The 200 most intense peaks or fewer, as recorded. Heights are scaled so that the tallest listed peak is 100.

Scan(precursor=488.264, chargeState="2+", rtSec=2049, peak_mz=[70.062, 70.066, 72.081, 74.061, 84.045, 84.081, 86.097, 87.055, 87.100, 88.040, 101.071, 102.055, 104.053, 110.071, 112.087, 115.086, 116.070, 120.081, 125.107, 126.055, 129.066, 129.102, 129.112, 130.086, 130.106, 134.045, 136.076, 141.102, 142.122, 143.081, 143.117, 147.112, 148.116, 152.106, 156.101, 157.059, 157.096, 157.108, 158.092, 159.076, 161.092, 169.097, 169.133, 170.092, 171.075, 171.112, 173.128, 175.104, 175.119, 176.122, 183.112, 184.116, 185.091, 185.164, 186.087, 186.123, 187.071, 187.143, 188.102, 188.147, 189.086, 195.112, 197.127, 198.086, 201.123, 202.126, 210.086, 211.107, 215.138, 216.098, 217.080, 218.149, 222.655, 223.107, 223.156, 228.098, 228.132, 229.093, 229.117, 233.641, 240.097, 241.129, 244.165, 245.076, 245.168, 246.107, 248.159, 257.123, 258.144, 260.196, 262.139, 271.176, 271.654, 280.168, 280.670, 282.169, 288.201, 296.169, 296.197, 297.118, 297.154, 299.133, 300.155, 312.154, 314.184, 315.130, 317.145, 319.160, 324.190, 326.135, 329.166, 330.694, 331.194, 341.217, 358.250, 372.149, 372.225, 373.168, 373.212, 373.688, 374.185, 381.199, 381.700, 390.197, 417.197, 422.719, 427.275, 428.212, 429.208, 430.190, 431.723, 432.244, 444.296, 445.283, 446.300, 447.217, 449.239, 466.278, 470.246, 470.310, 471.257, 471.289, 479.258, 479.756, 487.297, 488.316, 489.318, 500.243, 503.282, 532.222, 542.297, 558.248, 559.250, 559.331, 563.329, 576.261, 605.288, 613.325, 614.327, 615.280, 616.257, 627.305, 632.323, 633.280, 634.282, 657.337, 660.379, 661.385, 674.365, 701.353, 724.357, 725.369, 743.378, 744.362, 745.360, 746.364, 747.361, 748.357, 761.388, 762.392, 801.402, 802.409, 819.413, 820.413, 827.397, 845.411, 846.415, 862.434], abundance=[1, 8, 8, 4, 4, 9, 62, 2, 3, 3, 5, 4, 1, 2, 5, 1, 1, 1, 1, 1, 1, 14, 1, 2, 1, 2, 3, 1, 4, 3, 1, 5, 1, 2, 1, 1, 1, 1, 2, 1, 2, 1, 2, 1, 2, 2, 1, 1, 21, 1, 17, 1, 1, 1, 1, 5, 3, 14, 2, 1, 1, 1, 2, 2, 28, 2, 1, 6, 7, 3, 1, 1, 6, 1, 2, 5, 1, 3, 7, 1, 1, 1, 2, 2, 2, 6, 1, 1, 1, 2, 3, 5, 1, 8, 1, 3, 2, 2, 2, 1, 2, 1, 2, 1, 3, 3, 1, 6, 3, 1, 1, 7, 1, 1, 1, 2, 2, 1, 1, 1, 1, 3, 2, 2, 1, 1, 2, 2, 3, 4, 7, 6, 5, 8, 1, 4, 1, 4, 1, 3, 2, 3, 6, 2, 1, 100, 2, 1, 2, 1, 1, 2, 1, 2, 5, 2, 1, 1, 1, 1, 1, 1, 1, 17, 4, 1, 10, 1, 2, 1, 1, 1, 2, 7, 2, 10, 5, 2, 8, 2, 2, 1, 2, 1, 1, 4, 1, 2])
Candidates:
  LTSDDIRR | very strong
Modifications: none | Monoisotopic mass: 974.5145 Da | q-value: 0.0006 | Protein match: Pyruvate carboxylase 2 (PYC2, P32327) | Protein positions: 917-924
Fragment matches: 175.119 -> y1; 559.331 -> y4; 280.168 -> y4^2; 674.365 -> y5; 761.388 -> y6; 381.199 -> y6^2; 862.434 -> y7; 431.723 -> y7^2; 215.138 -> b2; 417.197 -> b4; 532.222 -> b5; 801.402 -> b7; 157.108 -> y1-H2O; 158.092 -> y1-NH3; 427.275 -> y3-NH3; 542.297 -> y4-NH3; 271.654 -> y4-NH3^2; 657.337 -> y5-NH3; 329.166 -> y5-NH3^2; 743.378 -> y6-H2O; 744.362 -> y6-NH3; 845.411 -> y7-NH3; 422.719 -> y7-H2O^2; 197.127 -> b2-H2O; 187.143 -> a2; 479.258 -> precursor-H2O^2; 500.243 -> internal DDIR; 74.061 -> T immonium; 86.097 -> L/I immonium; 88.040 -> D immonium; 112.087 -> R-NH3 immonium; 129.112 -> R immonium; 87.100 -> L/I immonium 13C; 176.122 -> y1 13C; 188.147 -> a2 13C; 280.670 -> y4^2 13C; 381.700 -> y6^2 13C; 479.756 -> precursor-H2O^2 13C; 745.360 -> y6-NH3 13C; 762.392 -> y6 13C; 802.409 -> b7 13C; 846.415 -> y7-NH3 13C

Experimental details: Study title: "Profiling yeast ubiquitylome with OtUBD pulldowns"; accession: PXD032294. Species of origin: Saccharomyces cerevisiae. Conditions of this sample: material: whole cell lysate, affinity pulldown eluate; medium: YPD; time: mid-exponential phase. The peptides result from digestion with trypsin. Instrument: Q Exactive.